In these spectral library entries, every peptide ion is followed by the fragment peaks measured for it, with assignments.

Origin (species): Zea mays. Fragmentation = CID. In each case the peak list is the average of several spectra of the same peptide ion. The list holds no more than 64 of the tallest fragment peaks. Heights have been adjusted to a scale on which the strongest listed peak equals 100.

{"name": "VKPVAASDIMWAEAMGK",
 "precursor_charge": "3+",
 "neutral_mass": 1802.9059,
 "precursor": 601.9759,
 "mass_to_charge": [406.204, 535.247, 541.253, 566.356, 606.282, 654.337, 768.414, 785.379, 788.867, 792.360, 853.504, 881.496, 923.399, 1012.536],
 "relInt": [9, 24, 19, 6, 69, 11, 62, 9, 13, 100, 8, 56, 39, 25],
 "annotation": ["y4", "y5", "internal PVAASD", "b6", "y6", "", "b8", "", "y15^2+", "y7", "a9", "b9", "y8", "b10"]}
Confidence: 99%

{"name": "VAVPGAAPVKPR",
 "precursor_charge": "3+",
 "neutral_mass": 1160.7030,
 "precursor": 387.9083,
 "mass_to_charge": [226.116, 269.155, 272.167, 298.146, 334.213, 365.219, 374.142, 383.232, 394.197, 398.240, 400.260, 401.274, 438.252, 446.766, 474.225, 479.253, 482.298, 499.326, 516.307, 530.252, 560.283, 562.322, 578.370, 579.356, 585.328, 590.288, 590.380, 596.377, 658.347, 667.416, 673.325, 676.337, 738.448, 753.447, 778.446, 779.444, 795.470, 805.444, 824.457, 892.522, 893.587],
 "relInt": [7, 8, 12, 4, 6, 3, 3, 7, 3, 3, 13, 4, 3, 6, 2, 2, 2, 15, 7, 2, 2, 1, 2, 10, 5, 4, 2, 100, 2, 30, 3, 5, 23, 3, 3, 3, 82, 3, 2, 9, 2],
 "annotation": ["internal PGA", "", "y2", "", "y6^2+", "", "", "y3-17", "internal PGAAP", "y8^2+", "y3", "", "y9-17^2+", "y9^2+", "", "", "y4-17", "y4", "", "", "", "", "", "y5-17", "", "", "", "y5", "", "y6", "", "", "y7", "", "y8-17", "", "y8", "", "", "y9", ""]}
Confidence: 99%

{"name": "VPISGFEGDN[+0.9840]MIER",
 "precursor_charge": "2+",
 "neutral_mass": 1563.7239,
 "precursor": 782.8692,
 "mass_to_charge": [276.165, 304.157, 310.209, 372.184, 375.230, 397.237, 429.208, 447.220, 454.257, 474.266, 490.257, 500.277, 518.292, 528.270, 546.284, 548.279, 561.291, 573.333, 601.329, 628.257, 631.300, 647.330, 653.789, 662.796, 663.301, 669.274, 676.317, 684.804, 724.317, 724.821, 730.367, 733.324, 773.853, 785.406, 805.356, 835.350, 902.413, 909.459, 920.383, 964.395, 1017.443, 1021.431, 1111.463, 1121.496, 1125.478, 1137.556, 1161.625, 1168.478, 1177.519, 1255.511, 1324.587, 1368.599],
 "relInt": [5, 8, 11, 12, 6, 18, 18, 22, 7, 6, 7, 9, 11, 5, 18, 24, 10, 7, 14, 5, 7, 7, 11, 41, 42, 12, 21, 6, 6, 7, 11, 92, 16, 17, 22, 41, 9, 3, 41, 21, 8, 100, 10, 11, 5, 4, 6, 25, 31, 42, 13, 11],
 "annotation": ["", "y2", "b3", "", "", "b4", "", "", "b5", "", "", "", "", "", "", "y4", "", "a6", "b6", "y11^2+", "internal PISGFE", "", "", "", "y5", "", "", "y12^2+", "y13-18^2+", "y13-17^2+", "b7", "y13^2+", "parent-18^2+", "", "", "y7", "b9", "", "", "y8", "b10", "", "y9", "", "", "", "", "y10", "", "y11", "", "y12"]}
Confidence: 99%

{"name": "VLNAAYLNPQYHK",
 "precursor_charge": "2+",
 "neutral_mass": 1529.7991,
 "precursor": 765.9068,
 "mass_to_charge": [299.164, 327.198, 328.196, 398.233, 420.185, 425.254, 441.273, 447.227, 469.268, 573.330, 587.309, 604.337, 615.307, 632.328, 651.305, 659.820, 672.336, 716.361, 721.845, 745.407, 757.382, 757.884, 769.359, 786.377, 833.473, 899.459, 916.413, 1062.523, 1116.540, 1133.560, 1145.649, 1204.593, 1318.641],
 "relInt": [11, 23, 13, 35, 10, 9, 16, 12, 27, 26, 10, 6, 8, 16, 15, 38, 100, 22, 16, 9, 18, 18, 13, 80, 41, 74, 5, 78, 7, 43, 9, 16, 21],
 "annotation": ["internal LNA", "b3", "", "b4", "internal NAAY", "", "a5", "y3", "b5", "", "", "a6", "b6-17", "b6", "y11-17^2+", "y11^2+", "y5", "y12^2+", "", "b7", "parent-17^2+", "parent-17^2+ iso1", "", "y6", "", "y7", "", "y8", "y9-17", "y9", "", "y10", "y11"]}
Confidence: 99%